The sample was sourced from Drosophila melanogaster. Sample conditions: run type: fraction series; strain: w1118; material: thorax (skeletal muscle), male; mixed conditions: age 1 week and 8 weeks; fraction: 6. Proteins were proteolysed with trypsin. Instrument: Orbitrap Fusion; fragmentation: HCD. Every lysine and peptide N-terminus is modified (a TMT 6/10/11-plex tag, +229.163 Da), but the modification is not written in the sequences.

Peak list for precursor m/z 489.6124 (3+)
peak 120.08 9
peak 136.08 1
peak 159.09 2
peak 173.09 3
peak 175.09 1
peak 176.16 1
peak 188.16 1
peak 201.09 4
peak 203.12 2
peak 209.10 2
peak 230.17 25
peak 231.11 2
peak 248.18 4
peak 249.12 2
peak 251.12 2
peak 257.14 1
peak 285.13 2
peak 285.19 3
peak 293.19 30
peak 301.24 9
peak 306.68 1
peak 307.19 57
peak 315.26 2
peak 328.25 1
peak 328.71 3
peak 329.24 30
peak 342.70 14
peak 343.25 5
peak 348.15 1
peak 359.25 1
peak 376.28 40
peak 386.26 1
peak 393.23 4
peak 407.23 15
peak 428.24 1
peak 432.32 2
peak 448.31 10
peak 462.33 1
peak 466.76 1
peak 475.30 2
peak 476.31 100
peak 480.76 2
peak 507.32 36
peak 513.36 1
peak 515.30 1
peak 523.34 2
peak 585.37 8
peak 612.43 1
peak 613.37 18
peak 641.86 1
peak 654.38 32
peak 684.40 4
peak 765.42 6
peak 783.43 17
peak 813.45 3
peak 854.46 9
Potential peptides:
1) VFHAEFMK | very strong
Mods: only the fixed ones; Molecular formula: C64[13C]8H109N13[15N]2O15S; Precursor error: -0.2 ppm; Backbone bonds with an ion: 7 of 7; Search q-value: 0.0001; Protein: alanine transaminase (Alat, Q9VYD9); Residues: 565-572; Protein's organism: Drosophila melanogaster
Peaks accounted for:
ion	m/z
y1 +K	376.28
y2 +M	507.32
y3 +F	654.38
y4 +E	783.43
y5 +A	854.46
b1 +V	329.24
b2 +F	476.31
b3 +H	613.37
b3++	307.19
b4 +A	684.40
b4++	342.70
b5 +E	813.45
b5++	407.23
b6++ +F	480.76
y1-NH3	359.25
y4-H2O	765.42
a1	301.24
a2	448.31
a3	585.37
int(AE-CO)	173.09
int(AE)	201.09
int(HA)	209.10
int(FH-CO)	257.14
int(FH)	285.13
int(AEF)	348.15
immonium F	120.08
intact tag	230.17